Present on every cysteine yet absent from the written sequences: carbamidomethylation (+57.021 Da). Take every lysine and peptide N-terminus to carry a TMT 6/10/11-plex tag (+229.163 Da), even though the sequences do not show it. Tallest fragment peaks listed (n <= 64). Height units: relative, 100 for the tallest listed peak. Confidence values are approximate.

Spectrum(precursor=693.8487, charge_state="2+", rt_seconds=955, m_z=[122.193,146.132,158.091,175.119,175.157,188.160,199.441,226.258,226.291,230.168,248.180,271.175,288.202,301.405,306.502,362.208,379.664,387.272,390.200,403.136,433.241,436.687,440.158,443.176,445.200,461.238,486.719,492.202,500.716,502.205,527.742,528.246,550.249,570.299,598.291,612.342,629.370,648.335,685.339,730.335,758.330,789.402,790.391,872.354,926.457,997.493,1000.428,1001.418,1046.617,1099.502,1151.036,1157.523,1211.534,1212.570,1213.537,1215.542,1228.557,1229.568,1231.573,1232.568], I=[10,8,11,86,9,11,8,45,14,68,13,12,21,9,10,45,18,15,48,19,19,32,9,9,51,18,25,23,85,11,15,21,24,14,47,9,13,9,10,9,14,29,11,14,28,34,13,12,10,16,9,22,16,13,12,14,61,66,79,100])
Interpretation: CAHCNQVIR, high
Calculated mass: 1385.6859 Da | Intensity explained: 54% | Cleavages seen: 8 of 8 | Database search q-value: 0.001 | Protein's organism: Homo sapiens | Precursor neutral mass: 1385.683 Da | Residues whose order the peaks leave open: none
Assigned peaks: 158.091 y1-NH3, 175.119 y1, 230.168 whole tag, 271.175 y2-NH3, 288.202 y2, 362.208 a1, 379.664 b4 2+, 387.272 y3, 390.200 b1, 403.136 internal CNQ, 433.241 a2, 436.687 b5 2+, 461.238 b2, 492.202 b6-NH3 2+, 500.716 b6 2+, 502.205 internal CNQV, 550.249 b7 2+, 570.299 a3, 598.291 b3, 612.342 y5-NH3, 629.370 y5, 685.339 p-NH3 2+, 730.335 a4, 758.330 b4, 789.402 y6, 872.354 b5, 926.457 y7, 997.493 y8, 1000.428 b6, 1099.502 b7, 1212.570 b8

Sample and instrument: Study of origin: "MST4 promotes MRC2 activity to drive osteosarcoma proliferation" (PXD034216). Origin (species): Homo sapiens. Experimental condition: strain: SaOS-2; material: osteosarcoma cells; tmt mix: MST4 overexpression and empty vector control, three replicates each. The protease used was trypsin. Fragmentation by HCD; spectra measured on Orbitrap Fusion.